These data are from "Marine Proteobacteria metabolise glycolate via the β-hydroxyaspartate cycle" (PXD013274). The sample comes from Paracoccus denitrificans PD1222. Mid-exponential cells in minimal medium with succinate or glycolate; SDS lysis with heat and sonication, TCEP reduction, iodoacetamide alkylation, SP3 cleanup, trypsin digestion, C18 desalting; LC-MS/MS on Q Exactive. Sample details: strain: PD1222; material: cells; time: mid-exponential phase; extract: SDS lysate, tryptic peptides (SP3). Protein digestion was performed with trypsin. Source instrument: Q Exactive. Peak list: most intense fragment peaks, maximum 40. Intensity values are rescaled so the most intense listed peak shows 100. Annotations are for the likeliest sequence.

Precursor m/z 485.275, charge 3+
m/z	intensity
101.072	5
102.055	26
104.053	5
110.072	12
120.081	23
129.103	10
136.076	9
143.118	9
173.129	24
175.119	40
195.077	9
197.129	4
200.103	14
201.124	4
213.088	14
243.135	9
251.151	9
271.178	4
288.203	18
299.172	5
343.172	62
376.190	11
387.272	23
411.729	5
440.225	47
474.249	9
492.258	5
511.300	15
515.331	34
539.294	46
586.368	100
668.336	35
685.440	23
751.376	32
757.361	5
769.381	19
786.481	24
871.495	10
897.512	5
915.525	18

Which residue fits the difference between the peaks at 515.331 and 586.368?
The difference is 71.037, which corresponds to alanine (A), residue mass 71.037.

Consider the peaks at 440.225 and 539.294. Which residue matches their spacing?
The distance between the peaks is 99.069, which fits the residue mass of valine (V), 99.068.

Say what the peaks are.
175.119 -> y1 +R, 288.203 -> y2 +L, 387.272 -> y3 +V, 515.331 -> y4 +Q, 586.368 -> y5 +A, 685.440 -> y6 +V, 786.481 -> y7 +T, 915.525 -> y8 +E, 343.172 -> b3 +RAD, 440.225 -> b4 +P, 539.294 -> b5 +V, 668.336 -> b6 +E, 769.381 -> b7 +T, 271.178 -> y2-NH3, 897.512 -> y8-H2O, 751.376 -> b7-H2O, 376.190 -> b7-H2O^2, 511.300 -> a5, 173.129 -> int. TV-CO, 197.129 -> int. PV, 200.103 -> int. AQ, 201.124 -> int. TV, 213.088 -> int. DP, 299.172 -> int. VAQ, 101.072 -> Q immonium, 102.055 -> E immonium

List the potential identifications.
1. RADPVETVAQVLR	99%

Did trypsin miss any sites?
The sequence shows 1: after R1.

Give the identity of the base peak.
The signal at m/z 586.368 corresponds to y5, namely the last 5 residues (AQVLR), charge 1+.